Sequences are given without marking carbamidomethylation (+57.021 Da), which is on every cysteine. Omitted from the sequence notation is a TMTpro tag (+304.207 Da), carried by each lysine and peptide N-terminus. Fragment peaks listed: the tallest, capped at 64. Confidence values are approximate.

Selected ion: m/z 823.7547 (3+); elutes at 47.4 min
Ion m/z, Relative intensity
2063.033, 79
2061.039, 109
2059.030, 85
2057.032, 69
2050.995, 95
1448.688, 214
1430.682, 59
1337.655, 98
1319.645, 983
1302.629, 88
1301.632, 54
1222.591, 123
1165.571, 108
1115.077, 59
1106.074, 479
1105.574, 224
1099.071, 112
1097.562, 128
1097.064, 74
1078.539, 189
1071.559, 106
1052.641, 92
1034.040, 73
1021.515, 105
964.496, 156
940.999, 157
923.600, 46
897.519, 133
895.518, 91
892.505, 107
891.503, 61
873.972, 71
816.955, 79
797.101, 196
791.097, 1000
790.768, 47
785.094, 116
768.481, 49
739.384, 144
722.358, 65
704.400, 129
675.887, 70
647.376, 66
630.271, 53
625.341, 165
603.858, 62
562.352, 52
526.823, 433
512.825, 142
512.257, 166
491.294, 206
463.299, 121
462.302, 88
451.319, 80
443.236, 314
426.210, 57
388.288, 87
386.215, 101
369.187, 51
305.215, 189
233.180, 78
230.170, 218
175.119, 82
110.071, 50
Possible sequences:
1) WKEPGSGGPQNLS(+79.97)GPGGR (prob. 99%)
Modifications: phosphorylation on S13
Chemical formula: C92[13C]14H168N27[15N]4O34P
Backbone bonds with an ion: 12 of 17
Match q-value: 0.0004
From protein: Nonsense-mediated mRNA decay factor SMG9 (SMG9, Q9H0W8)
Position in protein: 20-37
Residues whose order the peaks leave open: P4-G5, P9-Q10, L12-S13, P15-G17
Peak labels: 791.097 [parent-H3PO4 3+], 1319.645 [y15-H3PO4], 526.823 [b3 2+], 443.236 [y5], 1448.688 [y16-H3PO4], 491.294 [b1], 1078.539 [y12-H3PO4], 305.215 [intact tag], 512.257 [y6-H3PO4], 625.341 [y7-H3PO4], 940.999 [y17-H3PO4 2+], 964.496 [y10-H3PO4], 739.384 [y8-H3PO4], 704.400 [b8 2+], 1222.591 [y14-H3PO4], 463.299 [a1], 1165.571 [y13-H3PO4], 1021.515 [y11-H3PO4], 386.215 [y4], 1052.641 [b3], 462.302 [b2 2+], 175.119 [y1], 816.955 [b10 2+], 873.972 [b11 2+], 675.887 [b7 2+], 647.376 [b6 2+], 603.858 [b5 2+], 426.210 [y5-NH3], 562.352 [int(KE)], 369.187 [y4-NH3], 923.600 [b2]

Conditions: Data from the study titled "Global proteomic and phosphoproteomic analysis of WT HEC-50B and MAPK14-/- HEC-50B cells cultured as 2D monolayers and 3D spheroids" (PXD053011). Source organism: Homo sapiens. CSK lysis, reduction/alkylation, LysC/trypsin digestion, TMTpro 16plex labelling, pooling, high pH reversed-phase fractionation, Fe-NTA phosphopeptide enrichment; nanoLC on Aurora C18, 100 min gradient, Orbitrap Exploris 480 turboTMTpro, HCD. The sample: strain: HEC-50B; material: cells; time: 12 days culture; extract: phosphopeptides (Fe-NTA enrichment); mixed conditions: wild type and MAPK14 knockout, 2D monolayer and 3D spheroid; fraction: 2. Cleavage enzyme: trypsin. For these measurements the instrument was Orbitrap Exploris 480 and fragmentation was done by HCD.